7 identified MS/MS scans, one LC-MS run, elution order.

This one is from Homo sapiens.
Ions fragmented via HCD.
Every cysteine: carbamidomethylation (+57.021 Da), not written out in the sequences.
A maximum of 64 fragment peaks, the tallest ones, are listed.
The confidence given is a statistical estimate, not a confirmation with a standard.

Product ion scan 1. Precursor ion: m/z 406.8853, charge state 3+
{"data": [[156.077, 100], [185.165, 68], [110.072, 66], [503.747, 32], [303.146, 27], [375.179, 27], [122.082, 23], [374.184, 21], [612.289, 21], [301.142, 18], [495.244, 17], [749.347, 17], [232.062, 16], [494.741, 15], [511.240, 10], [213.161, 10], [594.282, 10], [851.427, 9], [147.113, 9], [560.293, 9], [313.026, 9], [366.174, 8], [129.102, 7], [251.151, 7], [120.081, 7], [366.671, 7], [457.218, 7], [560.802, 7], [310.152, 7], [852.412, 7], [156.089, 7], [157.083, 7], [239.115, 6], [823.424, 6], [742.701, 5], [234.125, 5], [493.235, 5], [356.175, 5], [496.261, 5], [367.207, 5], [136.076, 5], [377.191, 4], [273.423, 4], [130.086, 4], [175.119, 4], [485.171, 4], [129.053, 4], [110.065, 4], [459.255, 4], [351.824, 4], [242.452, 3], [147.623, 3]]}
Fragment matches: 156.077 is y1; 303.146 is y2; 374.184 is y3; 511.240 is y4; 612.289 is y5; 749.347 is y6; 375.179 is y6^2; 503.747 is y9^2; 560.293 is y10^2; 213.161 is b2; 356.175 is y3-H2O; 493.235 is y4-H2O; 594.282 is y5-H2O; 366.174 is y6-H2O^2; 494.741 is y9-H2O^2; 185.165 is a2; 239.115 is internal-HT; 310.152 is internal-THA; 457.218 is internal-THAF; 110.072 is imm. H; 120.081 is imm. F; 157.083 is y1+i; 495.244 is y9-H2O^2+i
First choice: VLGTVHTHAFH
Certainty: 99%
Next best: nothing close

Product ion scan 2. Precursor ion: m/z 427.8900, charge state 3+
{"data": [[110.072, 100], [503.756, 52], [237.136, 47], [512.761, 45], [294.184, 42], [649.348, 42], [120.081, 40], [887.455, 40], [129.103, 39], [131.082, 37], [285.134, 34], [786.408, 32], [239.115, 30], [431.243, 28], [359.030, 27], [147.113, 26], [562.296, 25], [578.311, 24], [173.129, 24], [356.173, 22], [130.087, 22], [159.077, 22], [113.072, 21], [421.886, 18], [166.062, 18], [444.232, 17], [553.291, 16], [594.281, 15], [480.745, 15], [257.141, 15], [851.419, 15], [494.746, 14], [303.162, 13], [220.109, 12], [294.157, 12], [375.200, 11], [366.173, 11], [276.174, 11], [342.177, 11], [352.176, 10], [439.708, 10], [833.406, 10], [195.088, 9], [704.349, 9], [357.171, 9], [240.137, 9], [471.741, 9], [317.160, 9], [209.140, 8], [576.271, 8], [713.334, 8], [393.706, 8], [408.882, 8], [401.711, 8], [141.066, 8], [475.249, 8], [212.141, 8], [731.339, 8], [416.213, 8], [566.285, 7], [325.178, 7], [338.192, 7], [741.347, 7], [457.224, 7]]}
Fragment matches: 147.113 is y1; 294.184 is y2; 431.243 is y3; 578.311 is y4; 649.348 is y5; 325.178 is y5^2; 786.408 is y6; 393.706 is y6^2; 887.455 is y7; 444.232 is y7^2; 512.761 is y8^2; 342.177 is y8^3; 562.296 is y9^2; 375.200 is y9^3; 408.882 is y10^3; 159.077 is b2; 317.160 is b6^2; 704.349 is b7; 851.419 is b8; 494.746 is b9^2; 129.103 is y1-H2O; 130.087 is y1-NH3; 276.174 is y2-H2O; 503.756 is y8-H2O^2; 553.291 is y9-H2O^2; 141.066 is b2-H2O; 240.137 is b3-H2O; 833.406 is b8-H2O; 131.082 is a2; 421.886 is precursor-H2O^3; 209.140 is internal-VH-CO; 237.136 is internal-VH; 239.115 is internal-HT; 257.141 is internal-FH-CO; 285.134 is internal-FH; 356.173 is internal-HAF; 457.224 is internal-THAF; 110.072 is imm. H; 120.081 is imm. F
First choice: GTVHTHAFHFK
Certainty: 99%
Next best: nothing close

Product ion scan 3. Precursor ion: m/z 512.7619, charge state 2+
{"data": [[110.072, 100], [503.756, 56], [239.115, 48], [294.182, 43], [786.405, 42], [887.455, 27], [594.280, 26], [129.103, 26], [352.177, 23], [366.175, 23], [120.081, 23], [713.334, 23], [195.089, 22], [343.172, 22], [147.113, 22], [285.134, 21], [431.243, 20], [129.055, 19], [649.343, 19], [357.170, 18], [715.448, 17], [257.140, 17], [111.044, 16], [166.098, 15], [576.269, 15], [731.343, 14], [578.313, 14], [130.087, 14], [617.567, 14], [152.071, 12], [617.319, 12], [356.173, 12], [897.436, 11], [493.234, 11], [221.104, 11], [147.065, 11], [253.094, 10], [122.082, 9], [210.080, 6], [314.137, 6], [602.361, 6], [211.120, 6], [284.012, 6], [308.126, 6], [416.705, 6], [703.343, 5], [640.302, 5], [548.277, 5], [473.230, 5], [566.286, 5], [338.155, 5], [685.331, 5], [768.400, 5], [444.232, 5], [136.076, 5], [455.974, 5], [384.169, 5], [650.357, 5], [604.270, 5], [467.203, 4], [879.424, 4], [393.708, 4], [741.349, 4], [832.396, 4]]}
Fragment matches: 147.113 is y1; 294.182 is y2; 431.243 is y3; 578.313 is y4; 649.343 is y5; 786.405 is y6; 393.708 is y6^2; 887.455 is y7; 444.232 is y7^2; 239.115 is b2; 594.280 is b5; 731.343 is b6; 366.175 is b6^2; 129.103 is y1-H2O; 130.087 is y1-NH3; 221.104 is b2-H2O; 576.269 is b5-H2O; 713.334 is b6-H2O; 357.170 is b6-H2O^2; 211.120 is a2; 566.286 is a5; 703.343 is a6; 503.756 is precursor-H2O^2; 257.140 is internal-FH-CO; 285.134 is internal-FH; 356.173 is internal-HAF; 493.234 is internal-HAFH; 110.072 is imm. H; 120.081 is imm. F
First choice: HTHAFHFK
Certainty: 99%
Next best: nothing close

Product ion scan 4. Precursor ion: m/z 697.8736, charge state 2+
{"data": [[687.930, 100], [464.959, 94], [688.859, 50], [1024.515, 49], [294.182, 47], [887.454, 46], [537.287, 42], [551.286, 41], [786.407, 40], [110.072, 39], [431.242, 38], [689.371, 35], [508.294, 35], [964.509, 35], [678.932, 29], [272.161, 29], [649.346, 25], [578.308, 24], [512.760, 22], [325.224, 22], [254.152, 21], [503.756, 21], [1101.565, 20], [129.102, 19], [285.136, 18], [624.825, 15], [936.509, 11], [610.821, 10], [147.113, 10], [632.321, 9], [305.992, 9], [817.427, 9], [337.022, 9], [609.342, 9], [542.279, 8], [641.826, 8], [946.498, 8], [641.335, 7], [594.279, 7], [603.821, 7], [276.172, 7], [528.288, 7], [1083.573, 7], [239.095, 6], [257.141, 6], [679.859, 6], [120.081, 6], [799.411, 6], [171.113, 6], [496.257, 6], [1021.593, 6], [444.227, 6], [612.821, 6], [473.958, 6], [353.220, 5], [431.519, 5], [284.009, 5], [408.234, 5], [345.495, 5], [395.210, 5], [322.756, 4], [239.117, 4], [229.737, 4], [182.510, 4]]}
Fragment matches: 147.113 is y1; 294.182 is y2; 431.242 is y3; 578.308 is y4; 649.346 is y5; 786.407 is y6; 887.454 is y7; 444.227 is y7^2; 1024.515 is y8; 512.760 is y8^2; 612.821 is y10^2; 641.335 is y11^2; 171.113 is b2; 272.161 is b3; 508.294 is b5; 609.342 is b6; 817.427 is b8; 964.509 is b9; 1101.565 is b10; 551.286 is b10^2; 624.825 is b11^2; 129.102 is y1-H2O; 276.172 is y2-H2O; 632.321 is y5-NH3; 503.756 is y8-H2O^2; 603.821 is y10-H2O^2; 254.152 is b3-H2O; 353.220 is b4-H2O; 799.411 is b8-H2O; 946.498 is b9-H2O; 542.279 is b10-H2O^2; 936.509 is a9; 688.859 is precursor-H2O^2; 257.141 is internal-FH-CO; 285.136 is internal-FH; 110.072 is imm. H; 120.081 is imm. F
First choice: LGTVHTHAFHFK
Certainty: 99%
Next best: nothing close

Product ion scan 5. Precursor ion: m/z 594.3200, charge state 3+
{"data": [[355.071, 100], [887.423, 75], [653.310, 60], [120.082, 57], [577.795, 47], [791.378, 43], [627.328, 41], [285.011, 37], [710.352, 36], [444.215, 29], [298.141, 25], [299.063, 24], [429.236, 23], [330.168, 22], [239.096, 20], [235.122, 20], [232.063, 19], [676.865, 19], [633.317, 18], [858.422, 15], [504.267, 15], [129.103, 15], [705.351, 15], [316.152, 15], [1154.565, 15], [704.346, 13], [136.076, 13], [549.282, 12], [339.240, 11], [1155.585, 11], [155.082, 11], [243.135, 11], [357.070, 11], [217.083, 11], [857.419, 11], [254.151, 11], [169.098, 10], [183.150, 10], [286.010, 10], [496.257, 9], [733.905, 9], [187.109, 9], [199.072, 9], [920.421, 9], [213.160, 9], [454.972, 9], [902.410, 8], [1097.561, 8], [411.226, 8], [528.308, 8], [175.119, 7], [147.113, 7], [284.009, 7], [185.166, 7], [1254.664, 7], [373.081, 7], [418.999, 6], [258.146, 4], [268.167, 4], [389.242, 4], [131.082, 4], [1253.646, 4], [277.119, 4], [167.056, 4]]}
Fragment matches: 175.119 is y1; 653.310 is y5; 887.423 is y7; 444.215 is y7^2; 1097.561 is y9; 549.282 is y9^2; 577.795 is y10^2; 1253.646 is y11; 627.328 is y11^2; 676.865 is y12^2; 187.109 is b2; 316.152 is b3; 429.236 is b4; 528.308 is b5; 169.098 is b2-H2O; 298.141 is b3-H2O; 411.226 is b4-H2O; 254.151 is internal-VGP; 268.167 is internal-GPL; 330.168 is internal-SEL; 136.076 is imm. Y
First choice: VSELVVGPLPHPSYMR
Certainty: 99%
Next best: nothing close

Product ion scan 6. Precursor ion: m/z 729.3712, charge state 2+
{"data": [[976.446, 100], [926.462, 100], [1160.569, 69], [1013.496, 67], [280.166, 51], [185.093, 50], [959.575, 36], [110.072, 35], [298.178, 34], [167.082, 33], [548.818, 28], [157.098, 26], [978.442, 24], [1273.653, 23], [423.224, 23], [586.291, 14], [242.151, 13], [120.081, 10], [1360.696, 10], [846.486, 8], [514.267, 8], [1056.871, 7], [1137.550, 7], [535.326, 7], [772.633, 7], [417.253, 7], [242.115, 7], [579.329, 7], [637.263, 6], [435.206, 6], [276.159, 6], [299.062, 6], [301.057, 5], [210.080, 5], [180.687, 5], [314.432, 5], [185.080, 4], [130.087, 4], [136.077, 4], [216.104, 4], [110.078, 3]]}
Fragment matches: 276.159 is y2; 423.224 is y3; 586.291 is y4; 926.462 is y8; 1013.496 is y9; 1160.569 is y10; 1273.653 is y11; 1360.696 is y12; 185.093 is b2; 298.178 is b3; 130.087 is y1-NH3; 167.082 is b2-H2O; 280.166 is b3-H2O; 514.267 is b5-H2O; 157.098 is a2; 242.115 is internal-SPG; 120.081 is imm. F; 136.077 is imm. Y
First choice: PSIFSPGSVYFEK
Certainty: 99%
Next best: nothing close
Another precursor seems to contribute: IQIHSPLGIHIPLESDMER, 3+, precursor 729.05. Ions: 242.151 is b2; 435.206 is y3; 579.329 is b5; 637.263 is y5; 846.486 is b8; 959.575 is b9; 976.446 is y8

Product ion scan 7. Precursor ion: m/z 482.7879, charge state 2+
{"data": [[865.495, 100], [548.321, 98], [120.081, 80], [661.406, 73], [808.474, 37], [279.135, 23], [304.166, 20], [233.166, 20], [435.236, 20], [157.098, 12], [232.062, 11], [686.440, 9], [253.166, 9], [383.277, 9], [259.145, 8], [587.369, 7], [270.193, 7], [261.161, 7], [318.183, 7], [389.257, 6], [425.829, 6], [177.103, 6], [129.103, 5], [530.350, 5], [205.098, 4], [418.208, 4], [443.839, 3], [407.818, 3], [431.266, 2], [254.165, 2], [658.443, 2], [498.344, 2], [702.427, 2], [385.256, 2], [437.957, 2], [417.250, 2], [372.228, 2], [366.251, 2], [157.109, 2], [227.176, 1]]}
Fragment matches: 279.135 is y2; 435.236 is y3; 548.321 is y4; 661.406 is y5; 808.474 is y6; 865.495 is y7; 157.098 is b2; 304.166 is b3; 417.250 is b4; 686.440 is b6; 418.208 is y3-NH3; 129.103 is a2; 389.257 is a4; 658.443 is a6; 177.103 is internal-GF-CO; 205.098 is internal-GF; 227.176 is internal-LL; 233.166 is internal-FL-CO; 261.161 is internal-FL; 270.193 is internal-LR; 318.183 is internal-GFL; 383.277 is internal-LLR; 431.266 is internal-GFLL; 530.350 is internal-FLLR; 120.081 is imm. F
First choice: VGFLLRPY
Certainty: 99%
Next best: nothing close